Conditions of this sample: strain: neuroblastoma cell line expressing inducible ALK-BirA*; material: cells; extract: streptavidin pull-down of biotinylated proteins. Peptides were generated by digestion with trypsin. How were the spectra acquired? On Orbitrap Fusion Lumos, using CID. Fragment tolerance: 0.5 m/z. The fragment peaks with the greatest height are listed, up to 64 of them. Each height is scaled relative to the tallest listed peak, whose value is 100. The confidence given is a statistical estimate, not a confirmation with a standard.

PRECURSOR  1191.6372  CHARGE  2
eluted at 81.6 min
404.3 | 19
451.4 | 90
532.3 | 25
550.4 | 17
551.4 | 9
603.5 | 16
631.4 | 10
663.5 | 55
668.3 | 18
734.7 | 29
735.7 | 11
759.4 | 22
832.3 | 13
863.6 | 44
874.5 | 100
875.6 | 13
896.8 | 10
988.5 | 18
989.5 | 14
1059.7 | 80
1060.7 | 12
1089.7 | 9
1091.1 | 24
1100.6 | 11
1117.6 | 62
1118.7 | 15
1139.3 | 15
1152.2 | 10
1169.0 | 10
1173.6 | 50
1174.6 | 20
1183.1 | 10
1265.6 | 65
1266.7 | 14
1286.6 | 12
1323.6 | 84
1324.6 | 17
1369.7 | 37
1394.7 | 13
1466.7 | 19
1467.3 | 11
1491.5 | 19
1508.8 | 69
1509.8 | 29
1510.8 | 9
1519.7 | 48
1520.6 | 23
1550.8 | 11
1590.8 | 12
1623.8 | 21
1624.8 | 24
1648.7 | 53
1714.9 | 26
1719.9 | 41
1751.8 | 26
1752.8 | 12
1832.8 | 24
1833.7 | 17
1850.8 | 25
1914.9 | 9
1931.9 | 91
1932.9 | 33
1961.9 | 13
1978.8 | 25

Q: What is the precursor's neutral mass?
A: A neutral mass of 2381.260 Da follows from (m/z − 1.00728) × 2.

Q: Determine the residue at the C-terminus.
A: Lysine, written K.

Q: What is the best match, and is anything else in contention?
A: (tmtpro)-VQVQDNEGC(mmts)PVEALVK(tmtpro), 0.99

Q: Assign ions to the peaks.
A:
874.5,b(5)
1931.9,b(15)
451.4,y(1)
1323.6,b(9)
1059.7,y(7)
1508.8,y(11)
1265.6,y(9)
1117.6,b(7)
663.5,y(3)
1648.7,b(12)
1519.7,b(11)
863.6,y(5)
1719.9,b(13)
1932.9,b(15) M+1
1509.8,y(11) M+1
734.7,y(4)
1751.8,y(13)
1850.8,y(14)
532.3,b(2)
1978.8,y(15)
1832.8,b(14)
1624.8,y(12) M+1
1520.6,b(11) M+1
759.4,b(4)
1623.8,y(12)
1174.6,b(8)
404.3,b(1)
988.5,b(6)
1324.6,b(9) M+1
550.4,y(2)
1833.7,b(14) M+1
603.5,a(3)
1118.7,b(7) M+1
1266.7,y(9) M+1
989.5,b(6) M+1
875.6,b(5) M+1
1394.7,y(10)
1961.9,y(15)-NH3
1060.7,y(7) M+1
1752.8,y(13) M+1
1100.6,b(7)-NH3
735.7,y(4) M+1
631.4,b(3)
1914.9,b(15)-NH3
1089.7,a(7)

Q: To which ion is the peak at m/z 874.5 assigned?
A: At m/z 874.5: b(5), corresponding to the first 5 residues (VQVQD), charge 1+.

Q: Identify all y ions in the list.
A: y1, y2, y3, y4, y5, y7, y9, y10, y11, y12, y13, y14 and y15.